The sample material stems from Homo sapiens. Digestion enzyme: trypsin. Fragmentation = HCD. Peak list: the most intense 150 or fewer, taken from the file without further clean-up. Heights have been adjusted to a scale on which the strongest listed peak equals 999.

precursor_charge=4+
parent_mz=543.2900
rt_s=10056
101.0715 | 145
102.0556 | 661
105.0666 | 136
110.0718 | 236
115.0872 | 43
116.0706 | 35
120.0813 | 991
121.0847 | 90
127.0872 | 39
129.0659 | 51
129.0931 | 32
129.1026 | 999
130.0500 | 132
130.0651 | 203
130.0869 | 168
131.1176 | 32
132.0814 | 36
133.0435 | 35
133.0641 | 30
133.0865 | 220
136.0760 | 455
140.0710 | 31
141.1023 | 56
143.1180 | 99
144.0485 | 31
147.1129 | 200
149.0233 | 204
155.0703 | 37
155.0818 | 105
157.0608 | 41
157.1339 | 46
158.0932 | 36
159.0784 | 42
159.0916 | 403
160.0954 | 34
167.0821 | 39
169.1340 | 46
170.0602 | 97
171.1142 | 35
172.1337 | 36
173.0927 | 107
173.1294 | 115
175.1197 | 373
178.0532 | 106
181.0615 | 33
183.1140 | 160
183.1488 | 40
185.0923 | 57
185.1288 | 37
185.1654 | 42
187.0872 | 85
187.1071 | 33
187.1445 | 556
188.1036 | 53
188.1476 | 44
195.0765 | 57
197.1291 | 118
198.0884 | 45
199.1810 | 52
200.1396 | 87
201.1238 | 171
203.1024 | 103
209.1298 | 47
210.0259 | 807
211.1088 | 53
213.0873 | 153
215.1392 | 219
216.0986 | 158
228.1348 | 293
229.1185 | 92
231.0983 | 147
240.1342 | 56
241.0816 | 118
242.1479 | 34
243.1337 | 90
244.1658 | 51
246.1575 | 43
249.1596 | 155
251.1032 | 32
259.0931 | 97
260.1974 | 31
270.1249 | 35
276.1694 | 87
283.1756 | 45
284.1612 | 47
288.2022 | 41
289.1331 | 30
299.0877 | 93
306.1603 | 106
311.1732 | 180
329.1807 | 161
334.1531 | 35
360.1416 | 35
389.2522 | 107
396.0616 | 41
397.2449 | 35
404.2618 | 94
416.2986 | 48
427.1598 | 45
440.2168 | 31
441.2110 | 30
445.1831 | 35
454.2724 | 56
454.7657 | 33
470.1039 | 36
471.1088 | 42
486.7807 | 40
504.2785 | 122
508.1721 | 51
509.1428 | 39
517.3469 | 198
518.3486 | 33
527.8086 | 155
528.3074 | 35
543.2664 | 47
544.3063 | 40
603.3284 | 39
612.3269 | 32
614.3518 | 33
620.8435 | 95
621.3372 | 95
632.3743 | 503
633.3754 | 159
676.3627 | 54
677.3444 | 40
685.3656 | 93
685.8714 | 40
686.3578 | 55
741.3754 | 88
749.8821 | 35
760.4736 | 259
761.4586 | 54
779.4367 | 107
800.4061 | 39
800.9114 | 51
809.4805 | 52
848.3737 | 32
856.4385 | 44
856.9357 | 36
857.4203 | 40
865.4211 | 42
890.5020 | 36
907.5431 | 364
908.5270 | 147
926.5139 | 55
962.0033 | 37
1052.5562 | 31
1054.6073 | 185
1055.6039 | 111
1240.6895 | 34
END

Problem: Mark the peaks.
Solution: 147.1129 [y1] | 404.2618 [y3] | 517.3469 [y4] | 632.3743 [y5] | 760.4736 [y6] | 907.5431 [y7] | 454.2724 [y7^2] | 1054.6073 [y8] | 527.8086 [y8^2] | 1240.6895 [y9] | 620.8435 [y9^2] | 685.3656 [y10^2] | 749.8821 [y11^2] | 800.4061 [y12^2] | 686.3578 [y16^3] | 228.1348 [b2] | 329.1807 [b3] | 129.1026 [y1-H2O] | 130.0869 [y1-NH3] | 614.3518 [y5-H2O] | 890.5020 [y7-NH3] | 612.3269 [y9-NH3^2] | 676.3627 [y10-H2O^2] | 741.3754 [y11-NH3^2] | 856.4385 [y13-NH3^2] | 211.1088 [b2-NH3] | 311.1732 [b3-H2O] | 200.1396 [a2] | 360.1416 [int. ETE] | 102.0556 [imm E] | 120.0813 [imm F] | 159.0916 [imm W] | 121.0847 [imm F+i] | 160.0954 [imm W+i] | 518.3486 [y4+i] | 528.3074 [y8^2+i] | 633.3754 [y5+i] | 685.8714 [y10^2+i] | 800.9114 [y12^2+i] | 856.9357 [y13-NH3^2+i] | 1055.6039 [y8+i]

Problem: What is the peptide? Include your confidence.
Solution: LNTLETEEWFFKDITRK (0.90)

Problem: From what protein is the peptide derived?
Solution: Tyrosine-protein kinase Lyn (LYN, P07948), residues 121 to 137.

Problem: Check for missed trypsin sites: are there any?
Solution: 2 (after K12 and R16).